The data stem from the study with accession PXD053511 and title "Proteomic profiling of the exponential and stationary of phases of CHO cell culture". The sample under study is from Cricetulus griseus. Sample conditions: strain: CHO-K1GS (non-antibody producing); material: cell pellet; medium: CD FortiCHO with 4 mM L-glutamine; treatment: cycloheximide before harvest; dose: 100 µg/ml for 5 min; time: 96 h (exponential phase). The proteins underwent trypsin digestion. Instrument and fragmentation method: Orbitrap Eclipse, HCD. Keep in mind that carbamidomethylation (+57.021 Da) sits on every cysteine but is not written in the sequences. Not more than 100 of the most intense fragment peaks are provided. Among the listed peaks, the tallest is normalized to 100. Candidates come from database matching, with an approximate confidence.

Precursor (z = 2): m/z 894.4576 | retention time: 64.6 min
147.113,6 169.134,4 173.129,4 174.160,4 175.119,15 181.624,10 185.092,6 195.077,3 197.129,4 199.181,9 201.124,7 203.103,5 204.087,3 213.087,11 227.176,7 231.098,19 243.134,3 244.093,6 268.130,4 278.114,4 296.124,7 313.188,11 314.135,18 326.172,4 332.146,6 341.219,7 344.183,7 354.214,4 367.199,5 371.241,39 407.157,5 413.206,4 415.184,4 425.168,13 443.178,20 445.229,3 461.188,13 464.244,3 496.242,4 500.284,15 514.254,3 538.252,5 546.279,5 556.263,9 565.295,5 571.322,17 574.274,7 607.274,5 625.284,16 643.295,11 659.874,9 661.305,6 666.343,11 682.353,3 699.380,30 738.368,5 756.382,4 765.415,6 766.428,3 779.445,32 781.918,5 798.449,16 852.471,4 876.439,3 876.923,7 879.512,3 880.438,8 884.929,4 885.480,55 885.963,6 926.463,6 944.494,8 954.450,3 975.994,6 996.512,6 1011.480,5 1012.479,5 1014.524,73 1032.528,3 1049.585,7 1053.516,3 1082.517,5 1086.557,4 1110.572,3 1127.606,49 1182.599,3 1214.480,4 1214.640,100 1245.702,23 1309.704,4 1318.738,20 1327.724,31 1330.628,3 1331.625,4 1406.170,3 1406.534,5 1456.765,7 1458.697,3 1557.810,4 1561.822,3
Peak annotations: y1+ +R (175.119); y3+ +PV (371.241); y4+ +E (500.284); y5+ +A (571.322); y6+ +Q (699.380); y7+ +V (798.449); y8+ +S (885.480); y9+ +E (1014.524); y10+ +L (1127.606); y11+ +S (1214.640); y12+ +L (1327.724); y13+ +E (1456.765); y14+ +T (1557.810); b2+ +ET (231.098); b3+ +T (332.146); b4+ +E (461.188); b5+ +L (574.274); b6+ +S (661.305); y3-NH3+ (354.214); y6-NH3+ (682.353); y9-H2O+ (996.512); y10-NH3+ (1110.572); y12-H2O+ (1309.704); b2-H2O+ (213.087); b3-H2O+ (314.135); b4-H2O+ (443.178); b5-H2O+ (556.263); b6-H2O+ (643.295); b7-H2O+ (756.382); a2+ (203.103); a5+ (546.279); internal PV-CO (169.134); internal LS-CO (173.129); internal PV (197.129); internal LS (201.124); internal EL (243.134); internal EPV (326.172); internal TEL (344.183); internal TTEL (445.229)
Hits:
#1 ETTELSLESVQAEPVR, confident
Modified residues: none | Calculated monoisotopic mass: 1786.8949 Da | Error: +3.2 ppm | Share of listed intensity explained: 62% | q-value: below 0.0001 | Stretches of unproven order: E1-T2, P14-V15